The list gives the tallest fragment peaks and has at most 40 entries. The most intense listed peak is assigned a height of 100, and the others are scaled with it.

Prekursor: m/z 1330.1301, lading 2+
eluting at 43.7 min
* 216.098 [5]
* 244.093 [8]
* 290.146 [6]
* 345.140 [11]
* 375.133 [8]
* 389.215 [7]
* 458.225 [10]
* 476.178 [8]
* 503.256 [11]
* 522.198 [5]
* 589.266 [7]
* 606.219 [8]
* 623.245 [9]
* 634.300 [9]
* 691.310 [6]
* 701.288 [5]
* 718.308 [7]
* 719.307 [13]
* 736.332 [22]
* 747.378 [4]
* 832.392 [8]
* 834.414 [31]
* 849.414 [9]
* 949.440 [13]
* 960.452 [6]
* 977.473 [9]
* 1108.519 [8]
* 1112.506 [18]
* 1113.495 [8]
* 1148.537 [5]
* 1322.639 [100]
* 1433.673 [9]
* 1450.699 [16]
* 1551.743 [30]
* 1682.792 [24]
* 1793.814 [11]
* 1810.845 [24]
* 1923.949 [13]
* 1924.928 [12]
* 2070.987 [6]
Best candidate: ITNEMFIQMTQPIYDSLMNVDR
Confidence in the match: 99%
Formula: C115H183N29O37S3; Theoretical neutral mass: 2658.2492 Da; Precursor error: -1.3 ppm; Intensity explained: 89%; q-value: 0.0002
Fragment ions: y_2 (290.146); y_3 (389.215); y_4 (503.256); y_5 (634.300); y_6 (747.378); y_7 (834.414); y_8 (949.440); y_9 (1112.506); y_11 (1322.639); y_12 (1450.699); y_13 (1551.743); y_14 (1682.792); y_15 (1810.845); y_16 (1923.949); y_17 (2070.987); b_4 (458.225); b_5 (589.266); b_6 (736.332); b_7 (849.414); b_8 (977.473); b_9 (1108.519); y_12-NH3 (1433.673); y_15-NH3 (1793.814); b_6-NH3 (719.307); b_7-NH3 (832.392); b_8-NH3 (960.452); int. TN (216.098); int. NE (244.093); int. TNE (345.140); int. NEM (375.133); int. TNEM (476.178); int. NEMF (522.198)

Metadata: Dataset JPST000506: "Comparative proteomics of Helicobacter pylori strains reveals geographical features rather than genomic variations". The sample: organism: Helicobacter pylori. Digest: trypsin.